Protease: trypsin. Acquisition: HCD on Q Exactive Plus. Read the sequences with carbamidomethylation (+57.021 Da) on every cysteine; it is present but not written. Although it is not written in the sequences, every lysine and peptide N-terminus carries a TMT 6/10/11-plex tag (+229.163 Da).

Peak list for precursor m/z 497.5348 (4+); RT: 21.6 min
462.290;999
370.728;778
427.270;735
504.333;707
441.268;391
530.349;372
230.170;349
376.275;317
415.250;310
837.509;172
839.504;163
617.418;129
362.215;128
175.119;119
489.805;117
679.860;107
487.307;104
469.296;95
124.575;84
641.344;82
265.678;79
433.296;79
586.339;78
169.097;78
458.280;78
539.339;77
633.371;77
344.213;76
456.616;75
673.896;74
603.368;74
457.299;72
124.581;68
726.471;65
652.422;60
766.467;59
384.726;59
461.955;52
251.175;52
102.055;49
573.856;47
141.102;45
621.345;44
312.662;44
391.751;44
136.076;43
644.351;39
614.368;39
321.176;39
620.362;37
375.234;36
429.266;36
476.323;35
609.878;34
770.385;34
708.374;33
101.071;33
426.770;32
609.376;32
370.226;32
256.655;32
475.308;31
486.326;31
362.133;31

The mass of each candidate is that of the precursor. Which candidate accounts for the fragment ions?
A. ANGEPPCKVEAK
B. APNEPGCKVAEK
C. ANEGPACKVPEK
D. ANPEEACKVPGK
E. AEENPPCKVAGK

D (ANPEEACKVPGK). Tally of matched b and y ions: 2 for A, 3 for B, 3 for C, 11 for D and 5 for E.

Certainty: 0.90
Ions assigned: 376.28 = y(1), 433.30 = y(2), 530.35 = y(3), 265.68 = y(3)(2+), 573.86 = y(6)(2+), 609.38 = y(7)(2+), 673.90 = y(8)(2+), 415.25 = b(2), 641.34 = b(4), 770.39 = b(5), 679.86 = b(8)(2+), 102.06 = E immonium, 230.17 = cleaved tag, 609.88 = y(7)(2+) 13C